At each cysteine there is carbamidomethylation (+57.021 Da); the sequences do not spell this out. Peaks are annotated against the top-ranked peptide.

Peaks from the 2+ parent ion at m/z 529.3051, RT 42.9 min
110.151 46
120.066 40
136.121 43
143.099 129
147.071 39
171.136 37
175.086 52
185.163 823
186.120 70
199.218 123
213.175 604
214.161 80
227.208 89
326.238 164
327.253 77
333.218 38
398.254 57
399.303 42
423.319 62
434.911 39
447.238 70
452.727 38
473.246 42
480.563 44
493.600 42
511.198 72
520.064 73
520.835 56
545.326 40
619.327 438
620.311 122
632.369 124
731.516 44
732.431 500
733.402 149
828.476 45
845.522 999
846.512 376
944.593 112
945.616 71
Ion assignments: y3 +NWK = 447.238; b3 +IVI = 326.238; a2 = 185.163
Likeliest peptide: IVILGDNWK
Conf.: 85%
Molecular formula: C50H80N12O13
Precursor error: -1.1 ppm
Backbone bonds with an ion: 2 of 8

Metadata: Sample conditions: run type: standard. Fragmentation method: HCD. Source: synthetic peptides.